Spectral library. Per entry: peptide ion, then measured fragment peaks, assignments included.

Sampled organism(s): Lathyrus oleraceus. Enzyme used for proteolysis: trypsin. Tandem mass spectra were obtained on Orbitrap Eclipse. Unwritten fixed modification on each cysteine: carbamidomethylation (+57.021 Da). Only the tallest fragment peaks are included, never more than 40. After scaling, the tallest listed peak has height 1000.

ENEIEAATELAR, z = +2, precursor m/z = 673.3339
x=102.0546 y=64 "a1"
x=159.1124 y=58
x=175.1187 y=84 "y1"
x=187.1438 y=77
x=197.1283 y=47
x=199.1075 y=83
x=213.1596 y=50
x=215.1389 y=69 "int. EI-CO"
x=226.0822 y=188 "b2-H2O"
x=227.1025 y=333
x=243.1339 y=105 "int. EI"
x=244.0927 y=120 "b2"
x=327.1300 y=73
x=338.0986 y=140
x=340.1873 y=127
x=341.1901 y=146
x=342.1930 y=152
x=355.1250 y=280 "b3-H2O"
x=359.2406 y=55 "y3"
x=373.1353 y=220 "b3"
x=405.1775 y=51
x=423.1877 y=85
x=440.2139 y=56
x=468.2099 y=76 "b4-H2O"
x=469.2276 y=51
x=470.2331 y=102
x=471.2354 y=184
x=504.3178 y=51
x=514.2770 y=47
x=542.2729 y=107
x=560.2086 y=48
x=589.3309 y=182 "y5"
x=629.3631 y=53
x=655.2845 y=140
x=660.3680 y=334 "y6"
x=731.4047 y=594 "y7"
x=842.4359 y=98 "y8-H2O"
x=860.4475 y=1000 "y8"
x=973.5308 y=365 "y9"
x=1102.5719 y=154 "y10"
Probability: 0.99

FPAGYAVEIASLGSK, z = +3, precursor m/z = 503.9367
x=102.0545 y=132 "imm. E"
x=120.0804 y=509 "imm. F"
x=129.1016 y=128 "y1-H2O"
x=136.0752 y=150 "imm. Y"
x=147.1125 y=108 "y1"
x=173.1282 y=88 "int. SL-CO"
x=175.1188 y=125
x=197.1283 y=156
x=201.1234 y=86 "int. SL"
x=215.1387 y=258 "int. EI-CO"
x=226.1189 y=111 "int. PAG"
x=234.1447 y=152 "y2"
x=243.1356 y=95 "int. EI"
x=291.1665 y=412 "y3"
x=361.1881 y=127
x=389.1831 y=179 "int. PAGY"
x=404.2513 y=245 "y4"
x=432.2240 y=105
x=444.2230 y=99
x=445.2491 y=89
x=460.2199 y=292 "int. PAGYA"
x=491.2838 y=592 "y5"
x=508.2563 y=139 "a5"
x=532.2856 y=523
x=536.2516 y=159 "b5"
x=544.3091 y=92 "y6-H2O"
x=559.2885 y=143 "int. PAGYAV"
x=562.3206 y=1000 "y6"
x=579.2944 y=262 "a6"
x=607.2886 y=675 "b6"
x=645.3681 y=134
x=656.4109 y=144
x=675.4050 y=542 "y7"
x=678.3624 y=167 "a7"
x=688.3365 y=98
x=706.3568 y=312 "b7"
x=786.4370 y=178 "y8-H2O"
x=804.4478 y=431 "y8"
x=835.4004 y=447 "b8"
x=979.5007 y=87
Probability: 0.99